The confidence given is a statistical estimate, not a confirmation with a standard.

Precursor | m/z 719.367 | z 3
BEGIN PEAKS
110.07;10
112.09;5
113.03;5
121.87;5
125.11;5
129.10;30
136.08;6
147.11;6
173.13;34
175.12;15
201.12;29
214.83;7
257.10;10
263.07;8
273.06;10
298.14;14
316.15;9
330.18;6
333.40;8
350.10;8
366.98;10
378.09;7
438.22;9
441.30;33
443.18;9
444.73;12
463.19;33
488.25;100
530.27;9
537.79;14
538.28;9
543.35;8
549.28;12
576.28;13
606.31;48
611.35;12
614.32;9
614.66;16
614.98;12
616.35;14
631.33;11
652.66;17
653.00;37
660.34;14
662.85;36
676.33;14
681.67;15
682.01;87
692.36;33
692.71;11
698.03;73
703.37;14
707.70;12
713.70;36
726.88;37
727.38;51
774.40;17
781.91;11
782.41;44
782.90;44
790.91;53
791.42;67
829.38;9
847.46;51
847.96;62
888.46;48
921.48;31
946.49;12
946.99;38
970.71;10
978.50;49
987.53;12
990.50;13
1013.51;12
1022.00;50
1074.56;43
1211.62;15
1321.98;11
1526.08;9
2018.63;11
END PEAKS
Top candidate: LSDM[Oxidation]LQQLHSVNASKPSER, almost certain
Calculated monoisotopic mass: 2155.0692 Da | Share of listed intensity explained: 68% | Bond coverage: 16 of 18 | Stretches of unproven order: P16-E18
Identified fragments:
488.25 y4
698.03 precursor-CH4SO+++
791.42 y14++ isotope
847.96 y15++ isotope
790.91 y14++
727.38 y13++ isotope
847.46 y15++
1022.00 y18++
978.50 y17++
606.31 y11++
888.46 y8
782.41 y14-NH3++
1074.56 y10
726.88 y13++
653.00 y17+++ isotope
662.85 y12++
713.70 precursor-NH3+++
173.13 a2
463.19 b4
201.12 b2
774.40 y7
652.66 y17+++
614.66 y16+++ isotope
1211.62 y11
175.12 y1
681.67 y18+++
616.35 y5
298.14 b3-H2O
703.37 y6
537.79 y10++
576.28 b5
987.53 y9
444.73 y8++
1013.51 y18-NH3++
946.49 y17-CH4SO++
781.91 y14-H2O++
110.07 imm(H)
614.32 y16+++
316.15 b3
350.10 internal SDM[Oxidation]
263.07 internal DM[Oxidation]
112.09 imm(R-NH3)

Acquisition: The sample material stems from Homo sapiens. Dissociation method: HCD.